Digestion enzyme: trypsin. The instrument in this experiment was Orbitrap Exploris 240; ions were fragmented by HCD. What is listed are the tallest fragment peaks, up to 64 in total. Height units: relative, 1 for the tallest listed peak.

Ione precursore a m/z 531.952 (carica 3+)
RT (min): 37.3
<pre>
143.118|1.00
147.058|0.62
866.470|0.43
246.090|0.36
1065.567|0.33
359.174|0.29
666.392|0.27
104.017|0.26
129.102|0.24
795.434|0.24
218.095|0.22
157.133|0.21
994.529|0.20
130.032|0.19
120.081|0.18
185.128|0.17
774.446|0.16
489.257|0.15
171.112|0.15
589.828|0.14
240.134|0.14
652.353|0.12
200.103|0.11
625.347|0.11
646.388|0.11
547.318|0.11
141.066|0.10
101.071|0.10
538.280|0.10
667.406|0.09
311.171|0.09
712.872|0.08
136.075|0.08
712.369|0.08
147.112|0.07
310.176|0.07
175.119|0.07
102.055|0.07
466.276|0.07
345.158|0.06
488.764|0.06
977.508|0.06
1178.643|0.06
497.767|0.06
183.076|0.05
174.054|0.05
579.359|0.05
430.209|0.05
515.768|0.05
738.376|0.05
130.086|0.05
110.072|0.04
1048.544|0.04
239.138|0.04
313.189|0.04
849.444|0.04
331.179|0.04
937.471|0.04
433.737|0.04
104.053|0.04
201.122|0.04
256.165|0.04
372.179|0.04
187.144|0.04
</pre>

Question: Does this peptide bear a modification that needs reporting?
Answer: Yes, the peptide has propionamide on C3.

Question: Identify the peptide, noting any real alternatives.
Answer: {"GLC(pam)AIAQAESLRYK": "highly likely, 90%"}

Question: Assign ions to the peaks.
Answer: 147.112: y1; 310.176: y2; 466.276: y3; 579.359: y4; 666.392: y5; 795.434: y6; 866.470: y7; 433.737: y7^2; 994.529: y8; 497.767: y8^2; 1065.567: y9; 1178.643: y10; 589.828: y10^2; 625.347: y11^2; 712.369: y12^2; 171.112: b2; 345.158: b3; 129.102: y1-H2O; 130.086: y1-NH3; 849.444: y7-NH3; 977.508: y8-NH3; 488.764: y8-H2O^2; 489.257: y8-NH3^2; 1048.544: y9-NH3; 143.118: a2; 157.133: AI-CO internal; 185.128: AI internal; 200.103: AQ internal; 201.122: SL internal; 218.095: C(pam)A-CO internal; 246.090: C(pam)A internal; 256.165: AIA internal; 313.189: IAQ internal; 359.174: LC(pam)A internal; 430.209: C(pam)AIA internal; 101.071: Q immonium; 102.055: E immonium; 136.075: Y immonium; 712.872: y12^2 13C

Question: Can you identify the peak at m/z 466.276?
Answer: That's y3 at m/z 466.276, in other words the last 3 residues (RYK), charge 1+.

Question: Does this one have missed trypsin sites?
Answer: Missed after R12; count 1.

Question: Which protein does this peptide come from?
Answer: Small ribosomal subunit protein uS3 (RPS3, P23396), residues 95 to 108.

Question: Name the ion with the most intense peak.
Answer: Assignment for m/z 143.118: a2, i.e. the first 2 residues (GL), charge 1+, minus CO.